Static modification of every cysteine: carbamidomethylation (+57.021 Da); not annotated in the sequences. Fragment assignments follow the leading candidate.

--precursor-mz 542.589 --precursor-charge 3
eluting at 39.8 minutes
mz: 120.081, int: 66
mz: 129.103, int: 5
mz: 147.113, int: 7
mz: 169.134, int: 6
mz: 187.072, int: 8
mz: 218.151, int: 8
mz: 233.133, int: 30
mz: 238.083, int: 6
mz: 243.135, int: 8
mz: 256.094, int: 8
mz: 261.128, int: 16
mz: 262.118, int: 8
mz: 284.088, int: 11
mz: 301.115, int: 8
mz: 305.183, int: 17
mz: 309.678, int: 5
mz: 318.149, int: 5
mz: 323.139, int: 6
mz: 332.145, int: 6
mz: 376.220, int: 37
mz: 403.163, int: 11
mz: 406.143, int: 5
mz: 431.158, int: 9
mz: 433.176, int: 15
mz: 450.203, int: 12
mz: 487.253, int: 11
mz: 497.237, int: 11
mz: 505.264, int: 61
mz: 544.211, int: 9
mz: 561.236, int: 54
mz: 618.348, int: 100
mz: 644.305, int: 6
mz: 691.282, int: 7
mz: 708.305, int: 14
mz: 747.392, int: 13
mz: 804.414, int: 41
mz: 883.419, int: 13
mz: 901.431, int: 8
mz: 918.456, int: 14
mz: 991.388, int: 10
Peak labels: 147.113 (y1), 218.151 (y2), 305.183 (y3), 376.220 (y4), 505.264 (y5), 618.348 (y6), 309.678 (y6++), 747.392 (y7), 804.414 (y8), 918.456 (y9), 261.128 (b2), 318.149 (b3), 433.176 (b4), 561.236 (b5), 708.305 (b6), 129.103 (y1-H2O), 487.253 (y5-H2O), 901.431 (y9-NH3), 497.237 (b5-CH4SO), 544.211 (b5-NH3), 644.305 (b6-CH4SO), 691.282 (b6-NH3), 991.388 (b9-NH3), 233.133 (a2), 187.072 (internal-GE), 243.135 (internal-EL), 262.118 (internal-FN), 301.115 (internal-GDQ), 120.081 (immonium F)
Best hit: M(+15.99)LGDQFNGELEASAK
Confidence in the match: firm
Molecular formula: C68H108N18O26S
Share of listed intensity explained: 87%
Cleavages seen: 13 of 14
From protein: Bcl-2-like protein 15 (BCL2L15, Q5TBC7)
Protein's organism: Homo sapiens
Observed mass: 1624.745 Da
Residues whose order the peaks leave open: M1-L2

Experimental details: The specimen is from Homo sapiens. Cleavage enzyme: trypsin. Which fragmentation method? HCD.